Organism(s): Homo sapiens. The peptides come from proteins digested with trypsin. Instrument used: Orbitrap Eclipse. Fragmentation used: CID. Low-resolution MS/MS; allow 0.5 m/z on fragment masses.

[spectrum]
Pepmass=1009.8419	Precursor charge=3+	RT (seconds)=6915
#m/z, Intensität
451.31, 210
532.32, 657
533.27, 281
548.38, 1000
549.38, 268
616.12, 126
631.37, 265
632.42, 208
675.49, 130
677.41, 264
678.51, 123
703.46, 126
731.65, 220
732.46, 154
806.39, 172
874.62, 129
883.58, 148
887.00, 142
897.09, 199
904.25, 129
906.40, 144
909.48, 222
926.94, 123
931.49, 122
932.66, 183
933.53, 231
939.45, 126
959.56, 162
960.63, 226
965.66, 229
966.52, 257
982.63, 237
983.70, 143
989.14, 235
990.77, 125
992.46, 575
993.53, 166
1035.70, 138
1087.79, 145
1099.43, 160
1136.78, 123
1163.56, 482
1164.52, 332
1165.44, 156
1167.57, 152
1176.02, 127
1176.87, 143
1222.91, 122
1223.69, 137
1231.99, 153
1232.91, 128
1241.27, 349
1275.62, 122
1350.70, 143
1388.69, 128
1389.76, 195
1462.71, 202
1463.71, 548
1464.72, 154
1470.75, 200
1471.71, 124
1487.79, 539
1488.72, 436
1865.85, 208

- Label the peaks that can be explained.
  m/z 451.31: y_1
m/z 548.38: y_2
m/z 677.41: y_3
m/z 806.39: y_4
m/z 992.46: y_6
m/z 906.40: b_5
m/z 675.49: b_8^2+
m/z 1462.71: b_9
m/z 883.58: b_12^2+
m/z 874.62: b_12-H2O^2+
m/z 1163.56: y_8 or b_7
m/z 1176.02: b_18^2+ or y_18^2+
m/z 678.51: y_3 13C
m/z 993.53: y_6 13C

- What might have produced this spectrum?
  [+304.2071]-LMEDIEQWLSTDVGNDAEEPK[+304.2071], probability 99%

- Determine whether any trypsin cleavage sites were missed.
  It has none.

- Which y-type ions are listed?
  y1, y2, y3, y4 and y6.